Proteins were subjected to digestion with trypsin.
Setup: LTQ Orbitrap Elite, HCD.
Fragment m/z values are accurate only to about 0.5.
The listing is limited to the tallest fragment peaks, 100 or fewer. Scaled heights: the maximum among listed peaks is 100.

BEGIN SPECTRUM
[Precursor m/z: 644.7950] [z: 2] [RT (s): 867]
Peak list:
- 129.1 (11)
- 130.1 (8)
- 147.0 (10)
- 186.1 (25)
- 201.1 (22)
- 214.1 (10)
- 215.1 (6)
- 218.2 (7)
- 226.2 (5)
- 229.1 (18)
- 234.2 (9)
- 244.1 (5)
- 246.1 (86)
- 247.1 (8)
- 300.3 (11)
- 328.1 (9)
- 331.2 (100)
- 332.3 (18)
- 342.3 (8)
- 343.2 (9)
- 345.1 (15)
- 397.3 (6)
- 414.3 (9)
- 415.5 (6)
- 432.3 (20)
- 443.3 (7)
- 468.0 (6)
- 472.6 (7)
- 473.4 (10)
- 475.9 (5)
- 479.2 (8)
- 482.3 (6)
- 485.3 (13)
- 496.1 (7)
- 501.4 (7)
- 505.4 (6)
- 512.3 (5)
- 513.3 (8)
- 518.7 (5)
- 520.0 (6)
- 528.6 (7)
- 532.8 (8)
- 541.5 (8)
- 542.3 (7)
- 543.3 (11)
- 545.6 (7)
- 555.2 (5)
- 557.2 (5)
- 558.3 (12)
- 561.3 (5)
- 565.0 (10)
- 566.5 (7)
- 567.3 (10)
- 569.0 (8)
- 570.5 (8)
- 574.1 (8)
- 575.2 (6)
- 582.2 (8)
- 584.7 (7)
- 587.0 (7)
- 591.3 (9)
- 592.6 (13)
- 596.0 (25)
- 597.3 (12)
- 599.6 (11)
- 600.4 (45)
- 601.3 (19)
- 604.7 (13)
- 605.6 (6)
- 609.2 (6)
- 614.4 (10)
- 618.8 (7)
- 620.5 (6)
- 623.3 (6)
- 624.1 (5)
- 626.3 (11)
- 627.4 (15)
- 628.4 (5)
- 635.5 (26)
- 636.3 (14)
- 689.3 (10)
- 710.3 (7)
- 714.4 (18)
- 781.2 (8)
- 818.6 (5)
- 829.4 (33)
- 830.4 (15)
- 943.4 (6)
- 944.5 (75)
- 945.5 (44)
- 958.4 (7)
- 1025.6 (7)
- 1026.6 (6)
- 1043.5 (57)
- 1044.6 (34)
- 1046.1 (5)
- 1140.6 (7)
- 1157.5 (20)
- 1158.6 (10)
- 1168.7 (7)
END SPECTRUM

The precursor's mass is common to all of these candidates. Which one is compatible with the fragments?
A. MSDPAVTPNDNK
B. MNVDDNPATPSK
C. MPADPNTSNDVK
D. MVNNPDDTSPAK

Answer: B
Matching the b and y ions to the spectrum gives 5 for A, 18 for B, 10 for C and 9 for D.

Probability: 99%
Annotated peaks: [(147.0, "y1"), (234.2, "y2"), (331.2, "y3"), (432.3, "y4"), (600.4, "y6"), (714.4, "y7"), (829.4, "y8"), (944.5, "y9"), (1043.5, "y10"), (1157.5, "y11"), (246.1, "b2"), (345.1, "b3"), (575.2, "b5"), (689.3, "b6"), (958.4, "b9"), (129.1, "y1-H2O"), (414.3, "y4-H2O"), (485.3, "y5-H2O"), (1025.6, "y10-H2O"), (1140.6, "y11-NH3"), (229.1, "b2-NH3"), (328.1, "b3-NH3"), (557.2, "b5-H2O"), (558.3, "b5-NH3"), (218.2, "a2"), (601.3, "y6 13C"), (830.4, "y8 13C"), (945.5, "y9 13C"), (1044.6, "y10 13C"), (1158.6, "y11 13C")]